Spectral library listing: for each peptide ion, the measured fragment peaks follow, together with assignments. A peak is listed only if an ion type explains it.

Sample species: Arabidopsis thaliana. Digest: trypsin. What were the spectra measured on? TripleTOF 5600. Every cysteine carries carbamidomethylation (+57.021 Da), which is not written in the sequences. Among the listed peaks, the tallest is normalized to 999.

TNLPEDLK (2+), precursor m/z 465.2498
147.12 153 y1
188.11 67 a2
216.10 440 b2
260.20 286 y2
329.18 86 b3
375.23 76 y3
455.21 181 internal LPED
486.25 76 y4-H2O
504.27 120 y4
583.31 76 y5-H2O
601.32 999 y5
696.40 38 y6-H2O
714.40 316 y6
828.45 57 y7
Chance of being right: 99%

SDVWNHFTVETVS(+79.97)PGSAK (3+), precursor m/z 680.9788
175.07 200 a2
242.11 133 internal PGS
252.11 133 internal NH
302.14 133 b3
305.18 200 y3
459.26 999 y5
528.27 404 y6-H3PO4
608.28 200 b10 2+
626.25 737 y6
674.98 266 p-H2O 3+
725.33 533 y7
728.38 266 y14-H3PO4 2+
739.32 333 b6
777.37 266 y14 2+
826.38 666 y8
857.43 333 y9-H3PO4
861.40 200 y15-H2O 2+
870.38 200 y15 2+
919.93 200 y16 2+
937.42 234 y9-H2O
955.42 270 y9
987.44 932 b8
1054.48 400 y10
1057.56 333 y11-H3PO4
1068.50 133 b9-H2O
1086.49 266 b9
1215.54 266 b10
1298.59 200 b11-H2O
Chance of being right: 90%

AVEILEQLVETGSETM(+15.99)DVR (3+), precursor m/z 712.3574
143.12 214 a2
171.11 143 b2
175.12 285 y1
274.19 785 y2
300.15 357 b3
413.24 285 b4
427.19 143 y7 2+
506.22 214 y9 2+
526.33 357 b5
637.29 999 y5
637.35 214 b6-H2O
655.36 428 b6
783.43 503 b7
846.40 785 y8-CH4SO
853.36 500 y7
910.39 860 y8
947.44 143 y9-CH4SO
995.57 327 b9
1011.45 420 y9
1122.46 285 y10-H2O
1124.64 143 b10
1140.48 642 y10
1221.55 357 y11-H2O
1599.82 71 b15
Chance of being right: 99%

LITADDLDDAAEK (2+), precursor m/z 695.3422
129.10 37 y1-H2O
199.18 425 a2
227.17 187 b2
276.16 87 y2
329.18 84 y3-H2O
347.20 119 y3
381.25 56 b4-H2O
403.15 81 internal TADD
418.23 87 y4
514.29 87 b5
533.25 50 y5
582.27 87 y11 2+
648.29 120 y6
686.33 156 p-H2O 2+
761.37 87 y7
876.41 219 y8
991.41 424 y9
1062.46 239 y10
1163.51 999 y11
Chance of being right: 99%